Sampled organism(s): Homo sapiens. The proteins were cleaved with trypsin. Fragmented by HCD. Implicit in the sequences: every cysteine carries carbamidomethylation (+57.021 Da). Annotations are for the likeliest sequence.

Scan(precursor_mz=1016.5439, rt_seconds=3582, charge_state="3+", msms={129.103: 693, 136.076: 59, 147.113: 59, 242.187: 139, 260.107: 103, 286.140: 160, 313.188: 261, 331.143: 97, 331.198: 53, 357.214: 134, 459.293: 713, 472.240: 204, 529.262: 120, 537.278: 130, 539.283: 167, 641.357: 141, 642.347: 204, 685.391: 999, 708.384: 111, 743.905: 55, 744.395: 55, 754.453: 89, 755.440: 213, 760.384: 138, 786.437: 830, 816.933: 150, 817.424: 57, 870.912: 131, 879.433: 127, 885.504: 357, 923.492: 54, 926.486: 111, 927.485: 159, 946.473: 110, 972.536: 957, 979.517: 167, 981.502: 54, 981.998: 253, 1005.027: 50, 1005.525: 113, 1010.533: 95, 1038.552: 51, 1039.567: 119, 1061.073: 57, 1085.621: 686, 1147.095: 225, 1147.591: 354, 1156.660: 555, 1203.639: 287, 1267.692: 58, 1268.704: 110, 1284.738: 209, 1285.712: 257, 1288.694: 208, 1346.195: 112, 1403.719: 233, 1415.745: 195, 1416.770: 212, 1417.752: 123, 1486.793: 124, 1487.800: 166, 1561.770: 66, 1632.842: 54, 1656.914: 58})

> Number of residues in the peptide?
Length: 29 residues.

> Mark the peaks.
129.10	y1-H2O
136.08	immonium Y
147.11	y1
242.19	b2
260.11	MQ internal
286.14	N(+0.98)GI internal
313.19	QAL internal
331.14	AMQ internal
357.21	b3
459.29	y4
472.24	b4
529.26	b5
539.28	PEPSK internal
642.35	b6
685.39	y6
708.38	y13²⁺
743.91	y14²⁺
755.44	b7
786.44	y7
816.93	b16²⁺
885.50	y8
927.49	b9
946.47	b18²⁺
972.54	y9
982.00	b19²⁺
1010.53	precursor-H2O³⁺
1038.55	b20²⁺
1061.07	y20²⁺
1085.62	y10
1147.10	y22²⁺
1147.59	y22²⁺ isotope
1156.66	y11
1203.64	b11
1267.69	y12-NH3
1284.74	y12
1288.69	y25²⁺
1346.20	y26²⁺
1403.72	y27²⁺
1415.75	y13
1486.79	y14
1487.80	y14 isotope
1632.84	b16
1656.91	y16

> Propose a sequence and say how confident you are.
IKDN(+0.98)GIIGDIYSTGLAMQALSVTPEPSKK (confidence 99%)

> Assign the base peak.
Peak at m/z 685.391, assigned y6: the last 6 residues (PEPSKK), charge 1+.

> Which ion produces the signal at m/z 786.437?
m/z 786.437 is identified as y7, representing the last 7 residues (TPEPSKK), charge 1+.